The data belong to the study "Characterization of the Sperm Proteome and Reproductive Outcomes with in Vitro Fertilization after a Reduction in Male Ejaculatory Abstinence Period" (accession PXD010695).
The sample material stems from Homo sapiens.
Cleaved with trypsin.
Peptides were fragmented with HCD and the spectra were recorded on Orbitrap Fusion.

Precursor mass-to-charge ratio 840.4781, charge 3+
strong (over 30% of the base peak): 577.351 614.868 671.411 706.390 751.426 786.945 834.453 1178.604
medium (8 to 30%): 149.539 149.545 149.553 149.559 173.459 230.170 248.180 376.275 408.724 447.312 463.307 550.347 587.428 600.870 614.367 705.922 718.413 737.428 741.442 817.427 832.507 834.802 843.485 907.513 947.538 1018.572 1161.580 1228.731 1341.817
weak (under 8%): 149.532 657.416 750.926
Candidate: (+229.16)-K(+229.16)PLSTNEIC(+57.02)AIQENSK(+229.16) - 99%
Molecular formula: C100[13C]12H190N25[15N]3O34S
Explained intensity: 72%
Cleavages seen: 11 of 15
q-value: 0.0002
Protein: Cystatin-8 (CST8, O60676)
Protein positions: 97-112
Precursor neutral mass: 2518.412 Da
Stretches of unproven order: P2-N6
Peak labels: 230.17 cleaved tag | 376.28 y1 | 408.72 y5-H2O^2 | 463.31 y2 | 550.35 b6^2 | 577.35 y3 | 587.43 b1 | 614.87 b7^2 | 671.41 b8^2 | 706.39 y4 | 751.43 b9^2 | 786.95 b10^2 | 817.43 y5-NH3 | 834.45 y5 | 834.80 prec-NH3^3 | 843.49 b11^2 | 907.51 b12^2 | 947.54 y6 | 1018.57 y7 | 1161.58 y8-NH3 | 1178.60 y8 | 1228.73 b7 | 1341.82 b8